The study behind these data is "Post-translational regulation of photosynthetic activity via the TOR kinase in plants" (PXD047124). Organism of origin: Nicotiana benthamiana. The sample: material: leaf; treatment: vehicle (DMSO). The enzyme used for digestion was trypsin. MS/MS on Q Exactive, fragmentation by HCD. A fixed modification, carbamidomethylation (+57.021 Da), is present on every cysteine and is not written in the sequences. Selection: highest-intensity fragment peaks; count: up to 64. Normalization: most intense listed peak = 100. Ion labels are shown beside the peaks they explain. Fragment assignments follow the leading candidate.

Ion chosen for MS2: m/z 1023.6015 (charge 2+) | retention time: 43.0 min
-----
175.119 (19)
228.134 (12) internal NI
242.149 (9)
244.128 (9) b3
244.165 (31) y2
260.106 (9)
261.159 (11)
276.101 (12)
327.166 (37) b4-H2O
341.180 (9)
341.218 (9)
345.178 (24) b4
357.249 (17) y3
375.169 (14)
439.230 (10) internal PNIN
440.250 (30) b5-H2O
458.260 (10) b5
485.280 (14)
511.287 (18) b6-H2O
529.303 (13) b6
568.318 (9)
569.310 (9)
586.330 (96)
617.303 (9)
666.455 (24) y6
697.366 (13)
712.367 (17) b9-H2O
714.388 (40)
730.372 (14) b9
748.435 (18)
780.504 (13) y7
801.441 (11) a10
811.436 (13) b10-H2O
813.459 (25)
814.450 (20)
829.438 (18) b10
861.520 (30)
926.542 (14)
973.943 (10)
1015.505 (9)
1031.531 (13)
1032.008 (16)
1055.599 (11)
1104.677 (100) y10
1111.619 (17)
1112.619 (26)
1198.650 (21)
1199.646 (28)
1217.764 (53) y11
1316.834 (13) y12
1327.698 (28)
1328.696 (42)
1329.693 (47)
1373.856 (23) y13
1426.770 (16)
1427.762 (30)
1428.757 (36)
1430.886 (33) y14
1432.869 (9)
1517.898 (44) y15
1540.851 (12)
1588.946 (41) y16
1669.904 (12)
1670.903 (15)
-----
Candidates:
  SGVTIASGGVLPNINPVLLPK [99%]
Modifications: none
Calculated monoisotopic mass: 2045.1885 Da
Precursor mass error: -0.0 ppm
Stretches of unproven order: S1-V3, P12-I14, P16-L18, P20-K21